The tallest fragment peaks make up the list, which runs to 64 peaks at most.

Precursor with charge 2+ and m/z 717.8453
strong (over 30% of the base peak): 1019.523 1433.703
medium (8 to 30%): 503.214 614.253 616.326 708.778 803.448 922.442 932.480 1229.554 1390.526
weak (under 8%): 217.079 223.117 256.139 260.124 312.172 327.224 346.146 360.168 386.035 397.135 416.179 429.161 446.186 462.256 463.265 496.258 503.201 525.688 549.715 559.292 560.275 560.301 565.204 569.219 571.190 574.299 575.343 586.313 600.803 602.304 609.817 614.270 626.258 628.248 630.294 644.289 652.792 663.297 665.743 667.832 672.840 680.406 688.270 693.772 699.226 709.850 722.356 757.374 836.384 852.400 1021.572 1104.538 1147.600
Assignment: TDAQSEEVISVEK - uncertain, 50% / TDAQSEEVLSVEK - uncertain, 50%
Explained peaks under the best match: {"1019.523": "y9", "803.448": "y7", "614.253": "b6-H2O", "932.480": "y8", "503.214": "b5", "575.343": "y5", "574.299": "y10(2+)", "609.817": "y11(2+)", "462.256": "y4", "416.179": "b4", "600.803": "y11-H2O(2+)", "1147.600": "y10", "260.124": "a3", "217.079": "b2"}

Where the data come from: The origin of the sample is Nicotiana benthamiana. Agroinfiltrated leaves; biotin 200 µM for 6 h; RIPA lysis, desalting, streptavidin bead enrichment, on-bead trypsin digestion; nanoElute 2 with timsTOF Pro 2, DDA. Anti-Flag immunoprecipitation runs on Q Exactive Plus. The sample: material: leaf; treatment: TurboID-EYFP-p14 (bait); extract: streptavidin enrichment of biotinylated proteins; dose: 200 µM biotin; time: 40 h post-infiltration plus 6 h biotin; method: timsTOF Pro 2, DDA. Proteolysis: trypsin.